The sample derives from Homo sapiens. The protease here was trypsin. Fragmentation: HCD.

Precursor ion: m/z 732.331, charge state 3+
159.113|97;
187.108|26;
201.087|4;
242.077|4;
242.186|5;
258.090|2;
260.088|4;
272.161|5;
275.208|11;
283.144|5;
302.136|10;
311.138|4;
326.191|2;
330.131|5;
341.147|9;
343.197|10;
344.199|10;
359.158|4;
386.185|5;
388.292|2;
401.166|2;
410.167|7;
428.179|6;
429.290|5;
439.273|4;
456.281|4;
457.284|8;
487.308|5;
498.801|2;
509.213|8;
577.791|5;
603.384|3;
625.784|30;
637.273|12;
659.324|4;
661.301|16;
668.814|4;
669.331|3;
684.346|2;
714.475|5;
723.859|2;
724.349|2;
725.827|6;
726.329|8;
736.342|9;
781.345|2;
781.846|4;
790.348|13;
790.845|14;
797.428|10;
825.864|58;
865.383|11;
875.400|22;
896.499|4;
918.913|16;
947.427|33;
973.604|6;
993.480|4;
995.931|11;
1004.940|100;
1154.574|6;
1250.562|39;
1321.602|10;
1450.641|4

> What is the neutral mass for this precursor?
The calculation (m/z − 1.00728) × 3 returns 2193.971 Da.

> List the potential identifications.
1. SVN[Deamidated]GSVAEEAPC[Carbamidomethyl]KEVQSSC[Carbamidomethyl]R (prob. 99%)

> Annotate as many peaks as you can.
- 159.113: a2
- 187.108: b2
- 201.087: AE internal
- 242.077: N[Deamidated]GS-18 internal
- 258.090: PC[Carbamidomethyl] internal
- 260.088: N[Deamidated]GS internal
- 302.136: b3
- 330.131: AEE internal
- 341.147: b4-18
- 359.158: b4
- 386.185: PC[Carbamidomethyl]K internal
- 401.166: AEEA internal
- 428.179: b5-18
- 509.213: y4
- 625.784: y10^2
- 637.273: y5
- 661.301: y11^2
- 725.827: y12^2
- 726.329: parent-18^3
- 736.342: y6
- 781.345: y13-18^2
- 781.846: y13-18^2 isotope
- 790.348: y13^2
- 790.845: y13^2 isotope
- 825.864: y14^2
- 865.383: y7
- 875.400: y15^2
- 918.913: y16^2
- 947.427: y17^2
- 993.480: y8
- 995.931: y18-18^2
- 1004.940: y18^2
- 1250.562: y10
- 1321.602: y11
- 1450.641: y12

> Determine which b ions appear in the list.
b2, b3 and b4.